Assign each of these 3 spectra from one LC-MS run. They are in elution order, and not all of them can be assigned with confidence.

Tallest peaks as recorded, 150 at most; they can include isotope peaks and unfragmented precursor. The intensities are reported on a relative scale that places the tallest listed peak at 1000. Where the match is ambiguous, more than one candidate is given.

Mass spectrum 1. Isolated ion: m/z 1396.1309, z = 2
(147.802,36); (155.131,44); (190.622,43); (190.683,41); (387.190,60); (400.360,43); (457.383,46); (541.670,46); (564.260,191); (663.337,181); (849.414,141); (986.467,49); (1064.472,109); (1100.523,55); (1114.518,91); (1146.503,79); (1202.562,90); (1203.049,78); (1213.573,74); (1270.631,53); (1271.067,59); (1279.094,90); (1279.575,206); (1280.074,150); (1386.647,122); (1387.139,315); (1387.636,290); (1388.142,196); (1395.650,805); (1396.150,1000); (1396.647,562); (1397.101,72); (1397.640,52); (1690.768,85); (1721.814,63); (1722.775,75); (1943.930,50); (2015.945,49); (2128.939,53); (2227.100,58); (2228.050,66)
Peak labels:
* 564.260 = y5
* 849.414 = y7
* 986.467 = y8
* 1100.523 = y9
* 1213.573 = y10
* 1722.775 = y14
* 1146.503 = y18(2+)
* 1203.049 = y19(2+)
* 387.190 = b4
* 663.337 = b6
* 2128.939 = b17
* 2228.050 = b18
* 1114.518 = b18(2+)
* 1279.575 = b21(2+)
* 1271.067 = b21-NH3(2+)
* 1387.139 = precursor-H2O(2+)
* 1280.074 = b21(2+)+i
* 1387.636 = precursor-H2O(2+)+i
* 1388.142 = precursor-H2O(2+)+2i
Best match: GTIDLYYQDHQEN(deam)INHWVSQDSK
Est. probability: 30%
Other possibilities: GTIDLYYQ(deam)DHQENINHWVSQDSK 25%; GTIDLYYQDHQ(deam)ENINHWVSQDSK 20%; GTIDLYYQDHQENIN(deam)HWVSQDSK 20%
The doubt is over which residue is modified.

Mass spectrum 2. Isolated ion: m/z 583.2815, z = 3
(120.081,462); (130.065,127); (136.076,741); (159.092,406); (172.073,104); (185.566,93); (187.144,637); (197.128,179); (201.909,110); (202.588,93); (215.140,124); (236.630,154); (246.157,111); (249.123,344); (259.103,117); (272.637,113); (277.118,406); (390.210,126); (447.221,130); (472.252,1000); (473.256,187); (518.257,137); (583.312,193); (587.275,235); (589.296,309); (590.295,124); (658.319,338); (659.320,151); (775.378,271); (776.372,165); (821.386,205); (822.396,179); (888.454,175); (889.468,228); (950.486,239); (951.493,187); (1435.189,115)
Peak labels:
* 246.157 = y2
* 472.252 = y4
* 236.630 = y4(2+)
* 587.275 = y5
* 658.319 = y6
* 821.386 = y7
* 259.103 = b3
* 172.073 = GN internal
* 197.128 = PV internal
* 136.076 = Imm-Y
* 159.092 = Imm-W
* 473.256 = y4+i
* 659.320 = y6+i
* 822.396 = y7+i
Best match: SGNPVINGWYADPEAR picked at isotope +2
Est. probability: 85%
Other possibilities: none close
Cleavages seen: 6 of 15

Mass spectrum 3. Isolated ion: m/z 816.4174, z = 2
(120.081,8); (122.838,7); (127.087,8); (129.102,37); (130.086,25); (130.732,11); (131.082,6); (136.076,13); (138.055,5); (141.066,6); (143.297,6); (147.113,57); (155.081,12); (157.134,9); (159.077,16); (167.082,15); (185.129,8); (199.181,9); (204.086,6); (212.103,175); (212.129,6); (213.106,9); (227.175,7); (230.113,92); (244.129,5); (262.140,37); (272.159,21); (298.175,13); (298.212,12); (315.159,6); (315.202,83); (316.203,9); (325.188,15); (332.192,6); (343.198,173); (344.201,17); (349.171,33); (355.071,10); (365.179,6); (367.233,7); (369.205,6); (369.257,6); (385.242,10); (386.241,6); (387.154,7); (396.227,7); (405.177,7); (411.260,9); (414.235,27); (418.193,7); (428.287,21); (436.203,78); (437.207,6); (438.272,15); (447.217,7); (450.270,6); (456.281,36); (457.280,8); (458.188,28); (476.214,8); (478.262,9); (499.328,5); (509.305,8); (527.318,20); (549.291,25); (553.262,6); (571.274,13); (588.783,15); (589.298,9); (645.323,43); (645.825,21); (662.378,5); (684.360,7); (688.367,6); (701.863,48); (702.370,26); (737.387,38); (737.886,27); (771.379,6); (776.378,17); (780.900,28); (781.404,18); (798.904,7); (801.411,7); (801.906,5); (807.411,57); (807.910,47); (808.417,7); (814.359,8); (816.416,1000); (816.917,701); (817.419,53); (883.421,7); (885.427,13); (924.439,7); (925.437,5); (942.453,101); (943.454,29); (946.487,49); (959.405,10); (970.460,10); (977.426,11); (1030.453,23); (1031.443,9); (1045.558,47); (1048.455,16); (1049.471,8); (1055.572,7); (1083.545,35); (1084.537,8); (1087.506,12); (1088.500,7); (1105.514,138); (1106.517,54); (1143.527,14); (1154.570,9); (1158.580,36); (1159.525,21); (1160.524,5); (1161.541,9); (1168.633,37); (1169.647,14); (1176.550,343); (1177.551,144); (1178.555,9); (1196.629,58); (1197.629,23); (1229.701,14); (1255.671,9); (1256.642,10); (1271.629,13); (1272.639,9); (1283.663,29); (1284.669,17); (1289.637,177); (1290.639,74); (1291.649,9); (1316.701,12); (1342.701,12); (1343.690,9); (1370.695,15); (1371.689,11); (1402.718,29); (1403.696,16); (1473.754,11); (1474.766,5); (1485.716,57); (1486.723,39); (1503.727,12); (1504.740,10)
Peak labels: none
Best match: no peptide assigned

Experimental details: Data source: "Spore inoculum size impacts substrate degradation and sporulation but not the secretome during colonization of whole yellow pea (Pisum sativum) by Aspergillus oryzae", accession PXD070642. The study covers Lathyrus oleraceus and Aspergillus oryzae RIB40. The sample: material: aqueous extract of colonized pea; time: 7 days; medium: whole yellow pea (solid-state fermentation). Digestion of the proteins employed trypsin. Mass spectrometer used: Orbitrap Exploris 480.